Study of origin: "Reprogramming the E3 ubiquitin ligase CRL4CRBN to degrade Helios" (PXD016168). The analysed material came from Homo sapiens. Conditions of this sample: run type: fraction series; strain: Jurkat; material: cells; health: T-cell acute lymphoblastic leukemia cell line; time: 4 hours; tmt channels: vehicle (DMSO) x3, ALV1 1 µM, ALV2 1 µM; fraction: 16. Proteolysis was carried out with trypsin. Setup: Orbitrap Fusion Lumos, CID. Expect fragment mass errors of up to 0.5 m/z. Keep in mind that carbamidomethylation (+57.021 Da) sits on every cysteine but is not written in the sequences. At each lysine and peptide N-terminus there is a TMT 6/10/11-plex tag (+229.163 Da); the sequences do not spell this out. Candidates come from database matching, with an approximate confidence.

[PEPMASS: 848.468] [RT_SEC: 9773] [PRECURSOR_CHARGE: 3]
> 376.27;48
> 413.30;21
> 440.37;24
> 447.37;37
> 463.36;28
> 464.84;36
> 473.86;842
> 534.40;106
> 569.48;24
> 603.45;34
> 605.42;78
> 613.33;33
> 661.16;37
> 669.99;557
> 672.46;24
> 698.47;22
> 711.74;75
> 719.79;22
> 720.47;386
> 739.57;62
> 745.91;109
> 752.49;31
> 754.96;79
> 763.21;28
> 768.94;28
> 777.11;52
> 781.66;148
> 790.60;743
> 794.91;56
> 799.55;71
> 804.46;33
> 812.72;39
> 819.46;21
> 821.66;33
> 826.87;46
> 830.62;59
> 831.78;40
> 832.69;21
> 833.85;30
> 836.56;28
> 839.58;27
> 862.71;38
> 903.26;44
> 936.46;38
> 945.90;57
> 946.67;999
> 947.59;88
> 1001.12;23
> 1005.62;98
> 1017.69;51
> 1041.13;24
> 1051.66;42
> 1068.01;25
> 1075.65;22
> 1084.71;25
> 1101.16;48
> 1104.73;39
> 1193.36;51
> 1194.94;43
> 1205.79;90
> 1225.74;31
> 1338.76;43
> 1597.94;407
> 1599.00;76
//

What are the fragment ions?
376.27 is y1+ +K | 447.37 is y2+ +A | 534.40 is y3+ +S | 605.42 is y4+ +A | 752.49 is y5+ +F | 946.67 is y7+ +PP | 473.86 is y7++ | 1017.69 is y8+ +A | 1104.73 is y9+ +S | 1205.79 is y10+ +T | 603.45 is y10++ | 903.26 is y16++ | 440.37 is b2+ +PL | 569.48 is b3+ +E | 739.57 is b5+ +GL | 1225.74 is b10+ | 1338.76 is b11+ +I | 669.99 is b11++ | 720.47 is b12++ +T | 1597.94 is b14+ +SA | 799.55 is b14++ | 1005.62 is b18++ | 1084.71 is b20++ +SA | 754.96 is b13-H2O++ | 790.60 is b14-H2O++ | 1075.65 is b20-H2O++ | 947.59 is y7+ isotope | 1599.00 is b14+ isotope

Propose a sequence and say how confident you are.
1. PLEGLSNGNNITSAPPFASAK, high, 99%

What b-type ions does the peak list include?
b2, b3, b5, b10, b11, b12, b14, b18 and b20.